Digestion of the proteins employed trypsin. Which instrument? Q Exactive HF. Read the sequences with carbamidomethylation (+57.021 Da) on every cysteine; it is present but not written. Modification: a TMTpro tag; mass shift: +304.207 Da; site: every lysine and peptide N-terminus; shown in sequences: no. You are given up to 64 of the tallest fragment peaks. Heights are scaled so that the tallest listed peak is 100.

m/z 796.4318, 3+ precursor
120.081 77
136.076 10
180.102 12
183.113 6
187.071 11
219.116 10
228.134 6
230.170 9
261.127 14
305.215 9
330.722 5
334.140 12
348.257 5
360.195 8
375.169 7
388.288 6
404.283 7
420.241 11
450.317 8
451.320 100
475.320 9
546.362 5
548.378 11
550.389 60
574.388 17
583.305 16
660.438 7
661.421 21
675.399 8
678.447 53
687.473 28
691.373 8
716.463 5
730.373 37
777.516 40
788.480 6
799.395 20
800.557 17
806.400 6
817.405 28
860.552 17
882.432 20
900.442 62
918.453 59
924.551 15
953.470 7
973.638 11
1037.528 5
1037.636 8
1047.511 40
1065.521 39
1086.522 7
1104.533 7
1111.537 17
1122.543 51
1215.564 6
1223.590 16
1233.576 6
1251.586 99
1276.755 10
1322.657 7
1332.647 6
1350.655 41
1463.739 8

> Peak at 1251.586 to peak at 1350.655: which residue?
A residue mass of 99.068, that of valine (V), matches the observed gap of 99.069.

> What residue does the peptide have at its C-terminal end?
It is lysine (K).

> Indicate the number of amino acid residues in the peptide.
The peptide is 15 residues long.

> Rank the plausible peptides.
DYFSTFGEVLM(ox)VQVK - 99%

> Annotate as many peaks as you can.
* 120.08 = imm(F)
* 136.08 = imm(Y)
* 187.07 = int. GE
* 228.13 = int. VQ
* 261.13 = int. LM(ox)
* 305.22 = tag ion
* 334.14 = int. FGE
* 360.20 = int. VLM(ox)
* 375.17 = int. M(ox)VQ
* 420.24 = b1
* 451.32 = y1
* 550.39 = y2
* 583.31 = b2
* 660.44 = y3-H2O
* 661.42 = y3-NH3
* 678.45 = y3
* 730.37 = b3
* 777.52 = y4
* 799.40 = b4-H2O
* 817.41 = b4
* 860.55 = y5-CH4SO
* 900.44 = b5-H2O
* 918.45 = b5
* 924.55 = y5
* 973.64 = y6-CH4SO
* 1037.53 = a6
* 1037.64 = y6
* 1047.51 = b6-H2O
* 1065.52 = b6
* 1104.53 = b7-H2O
* 1122.54 = b7
* 1223.59 = a8
* 1233.58 = b8-H2O
* 1251.59 = b8
* 1322.66 = a9
* 1332.65 = b9-H2O
* 1350.66 = b9
* 1463.74 = b10